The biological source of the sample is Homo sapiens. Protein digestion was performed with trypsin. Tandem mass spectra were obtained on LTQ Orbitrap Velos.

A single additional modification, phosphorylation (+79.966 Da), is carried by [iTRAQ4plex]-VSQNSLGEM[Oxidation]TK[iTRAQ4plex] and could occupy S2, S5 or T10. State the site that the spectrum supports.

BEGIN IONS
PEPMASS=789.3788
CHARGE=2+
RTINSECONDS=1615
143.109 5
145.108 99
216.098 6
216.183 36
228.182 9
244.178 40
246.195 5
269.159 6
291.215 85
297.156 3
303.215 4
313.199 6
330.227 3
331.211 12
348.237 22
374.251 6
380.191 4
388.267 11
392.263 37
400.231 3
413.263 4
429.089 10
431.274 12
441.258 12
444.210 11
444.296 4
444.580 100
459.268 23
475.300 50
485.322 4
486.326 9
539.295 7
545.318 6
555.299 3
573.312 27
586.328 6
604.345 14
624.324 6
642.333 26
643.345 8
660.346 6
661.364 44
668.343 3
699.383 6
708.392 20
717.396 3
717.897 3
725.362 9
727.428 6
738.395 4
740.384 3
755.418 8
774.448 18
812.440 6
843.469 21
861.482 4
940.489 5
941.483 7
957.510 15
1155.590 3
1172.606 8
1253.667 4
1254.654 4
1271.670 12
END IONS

Checked against b2 at 331.211, b3 at 459.268 and b4 at 573.312: S5 fits, no fit for S2. Ion(s) y2 at 392.263, y3 at 539.295 and y5 at 725.362: match for S5, no match for T10. site: S5 | peptide: [iTRAQ4plex]-VSQNS[Phospho]LGEM[Oxidation]TK[iTRAQ4plex].

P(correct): 99%
Peak assignments:
- whole tag, 145.108
- a1, 216.183
- b1, 244.178
- y1, 291.215
- a2, 303.215
- b2-H2O, 313.199
- b2, 331.211
- y2-H2O, 374.251
- y2, 392.263
- a3, 431.274
- b3-H2O, 441.258
- b3, 459.268
- y3-CH4SO, 475.300
- y3, 539.295
- a4, 545.318
- b4-H2O, 555.299
- b4, 573.312
- y4-CH4SO, 604.345
- b5-H3PO4, 642.333
- y5-CH4SO, 661.364
- y4, 668.343
- y5, 725.362
- parent-H3PO4(2+), 740.384
- b6-H3PO4, 755.418
- y6-CH4SO, 774.448
- b7-H3PO4, 812.440
- b8-H3PO4, 941.483